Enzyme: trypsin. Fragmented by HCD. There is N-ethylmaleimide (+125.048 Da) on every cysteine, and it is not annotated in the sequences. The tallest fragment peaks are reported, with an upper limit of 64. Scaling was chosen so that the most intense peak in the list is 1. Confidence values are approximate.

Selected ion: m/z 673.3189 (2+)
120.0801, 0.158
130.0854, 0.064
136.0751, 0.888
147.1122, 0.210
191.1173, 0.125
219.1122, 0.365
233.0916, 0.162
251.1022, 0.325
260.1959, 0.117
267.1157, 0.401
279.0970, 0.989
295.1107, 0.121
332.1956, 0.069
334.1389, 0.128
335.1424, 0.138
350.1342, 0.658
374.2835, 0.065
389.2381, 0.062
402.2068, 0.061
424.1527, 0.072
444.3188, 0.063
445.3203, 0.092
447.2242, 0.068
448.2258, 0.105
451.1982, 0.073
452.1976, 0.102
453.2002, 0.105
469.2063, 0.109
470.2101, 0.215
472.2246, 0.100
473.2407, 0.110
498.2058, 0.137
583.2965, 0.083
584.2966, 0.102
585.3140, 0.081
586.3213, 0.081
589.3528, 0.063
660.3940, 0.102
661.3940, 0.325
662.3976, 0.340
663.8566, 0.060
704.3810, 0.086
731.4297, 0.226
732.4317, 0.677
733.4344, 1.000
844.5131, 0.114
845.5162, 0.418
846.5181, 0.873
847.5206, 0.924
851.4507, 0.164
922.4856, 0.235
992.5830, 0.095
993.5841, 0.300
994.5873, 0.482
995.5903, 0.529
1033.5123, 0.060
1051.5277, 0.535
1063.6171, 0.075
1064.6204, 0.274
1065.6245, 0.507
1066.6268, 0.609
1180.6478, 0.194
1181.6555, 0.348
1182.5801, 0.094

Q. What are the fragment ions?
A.
m/z 120.08: imm F
m/z 130.09: y1-NH3+
m/z 136.08: imm Y
m/z 147.11: y1+
m/z 267.12: a2+
m/z 295.11: b2+
m/z 389.24: y3+
m/z 424.15: b3+
m/z 589.35: y5+
m/z 704.38: y6+
m/z 851.45: y7+
m/z 922.49: y8+
m/z 1033.51: y9-H2O+
m/z 1051.53: y9+

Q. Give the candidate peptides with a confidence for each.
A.
1. YMEAFDSLLEK (confidence 0.99)